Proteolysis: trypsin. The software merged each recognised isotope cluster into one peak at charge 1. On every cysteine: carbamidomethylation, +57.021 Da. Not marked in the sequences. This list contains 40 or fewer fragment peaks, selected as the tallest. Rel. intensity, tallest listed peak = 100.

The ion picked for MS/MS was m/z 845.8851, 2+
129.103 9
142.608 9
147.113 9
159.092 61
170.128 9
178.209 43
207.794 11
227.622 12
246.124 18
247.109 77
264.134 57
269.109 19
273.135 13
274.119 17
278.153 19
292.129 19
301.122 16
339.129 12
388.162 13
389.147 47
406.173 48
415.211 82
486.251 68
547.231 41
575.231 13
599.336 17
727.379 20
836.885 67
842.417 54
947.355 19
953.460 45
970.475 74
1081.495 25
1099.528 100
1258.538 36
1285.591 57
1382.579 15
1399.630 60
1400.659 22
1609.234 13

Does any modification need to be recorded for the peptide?
Modifications to report: none.

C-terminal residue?
Residue: lysine (K).

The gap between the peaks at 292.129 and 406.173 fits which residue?
They sit 114.044 apart, and that matches asparagine (N) (residue mass 114.043).

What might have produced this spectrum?
QYNWEQDQIAHMK
Est. probability: 99%

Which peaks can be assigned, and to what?
* 129.103 = y1-H2O
* 147.113 = y1
* 159.092 = imm(W)
* 264.134 = a2
* 274.119 = b2-H2O
* 278.153 = y2
* 292.129 = b2
* 388.162 = b3-H2O
* 389.147 = b3-NH3
* 406.173 = b3
* 415.211 = y3
* 486.251 = y4
* 575.231 = b4-NH3
* 599.336 = y5
* 727.379 = y6
* 836.885 = p-H2O^2
* 842.417 = y7
* 947.355 = b7-NH3
* 953.460 = y8-NH3
* 970.475 = y8
* 1081.495 = y9-H2O
* 1099.528 = y9
* 1258.538 = b10-H2O
* 1285.591 = y10
* 1399.630 = y11

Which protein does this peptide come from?
ATP-binding cassette sub-family F member 2 (SFRICE_012479, A0A2H1VII9, Spodoptera frugiperda), residues 325 to 337 (shared; other genes: 2).